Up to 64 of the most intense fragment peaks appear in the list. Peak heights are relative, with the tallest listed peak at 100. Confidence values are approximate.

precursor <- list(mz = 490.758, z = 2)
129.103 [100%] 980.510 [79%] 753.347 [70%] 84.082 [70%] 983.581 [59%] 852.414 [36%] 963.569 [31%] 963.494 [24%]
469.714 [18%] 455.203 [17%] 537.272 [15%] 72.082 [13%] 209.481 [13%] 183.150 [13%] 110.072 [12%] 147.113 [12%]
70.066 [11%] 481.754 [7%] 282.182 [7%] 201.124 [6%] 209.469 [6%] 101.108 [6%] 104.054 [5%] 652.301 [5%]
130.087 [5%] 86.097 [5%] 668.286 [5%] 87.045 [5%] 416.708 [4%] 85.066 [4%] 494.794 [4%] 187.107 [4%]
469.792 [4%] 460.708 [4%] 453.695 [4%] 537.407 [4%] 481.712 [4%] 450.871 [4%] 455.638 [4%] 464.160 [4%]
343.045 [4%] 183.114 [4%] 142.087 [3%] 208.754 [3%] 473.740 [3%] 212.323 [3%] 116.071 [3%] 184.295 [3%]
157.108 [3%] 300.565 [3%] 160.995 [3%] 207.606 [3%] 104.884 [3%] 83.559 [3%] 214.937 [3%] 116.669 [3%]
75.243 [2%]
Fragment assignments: 147.113 (y1 +K), 537.272 (y5), 652.301 (y6 +D), 753.347 (y7 +T), 852.414 (y8 +V), 129.103 (y1-18), 130.087 (y1-17), 101.108 (a1), 481.754 (precursor-18(2+)), 980.510 (precursor), 72.082 (imm(V)), 84.082 (imm(K-17)), 104.054 (imm(M))
Possible peptides:
  KVTDTASMK (confidence 95%)
Chemical formula: C40H73N11O15S
Theoretical neutral mass: 979.5008 Da
Matched intensity: 56%
Bonds covered: 5 of 8
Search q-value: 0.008
Protein match: Phospholipase B-like 1 (PLBD1, Q6P4A8)
Location: 443-451
Organism: Homo sapiens
Observed mass: 979.501 Da

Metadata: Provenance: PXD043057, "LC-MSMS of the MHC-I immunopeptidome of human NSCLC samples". Organism(s): Homo sapiens. Conditions of this sample: material: lung tumor tissue; clinical group: non-small cell lung carcinoma; extract: MHC class I immunoprecipitation (W6/32), eluted peptides. Note that the peptides were measured with no protease digestion. Instrument used: orbitrap.